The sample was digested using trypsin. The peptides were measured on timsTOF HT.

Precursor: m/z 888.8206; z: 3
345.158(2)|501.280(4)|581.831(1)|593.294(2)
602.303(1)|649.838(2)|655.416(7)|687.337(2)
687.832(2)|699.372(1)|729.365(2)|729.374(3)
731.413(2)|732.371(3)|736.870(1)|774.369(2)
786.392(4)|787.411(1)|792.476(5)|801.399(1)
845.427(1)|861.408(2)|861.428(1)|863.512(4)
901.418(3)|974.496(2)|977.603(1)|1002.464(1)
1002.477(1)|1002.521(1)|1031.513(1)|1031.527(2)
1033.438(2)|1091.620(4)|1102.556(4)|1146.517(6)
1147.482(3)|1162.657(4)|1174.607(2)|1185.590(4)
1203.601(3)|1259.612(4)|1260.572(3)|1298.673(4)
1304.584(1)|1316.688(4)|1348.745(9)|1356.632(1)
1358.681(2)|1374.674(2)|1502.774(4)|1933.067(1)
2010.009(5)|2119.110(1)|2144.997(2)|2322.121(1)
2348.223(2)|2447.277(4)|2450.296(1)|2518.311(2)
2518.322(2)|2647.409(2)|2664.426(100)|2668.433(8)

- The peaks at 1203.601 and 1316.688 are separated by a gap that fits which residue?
  The step is 113.087; leucine or isoleucine (L/I) has residue mass 113.084 and matches it.

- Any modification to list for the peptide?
  None.

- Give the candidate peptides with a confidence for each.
  1. FREIADEIGATLWADIAHPAGLVAK | near certain, 99%

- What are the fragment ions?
  y12++: 581.831
b11-H2O++: 593.294
b11++: 602.303
b12-H2O++: 649.838
y7: 655.416
y14++: 731.413
b6: 732.371
b14++: 787.411
y8: 792.476
b7: 861.408
y9: 863.512
b8: 974.496
b9: 1031.513
y11: 1091.620
b10: 1102.556
y12: 1162.657
b22++: 1174.607
b11-H2O: 1185.590
b11: 1203.601
b12-H2O: 1298.673
b12: 1316.688
y13: 1348.745
b13: 1502.774
y19: 1933.067
b18: 2010.009
y21: 2119.110
b22: 2348.223
b23: 2447.277
b24: 2518.311
parent: 2664.426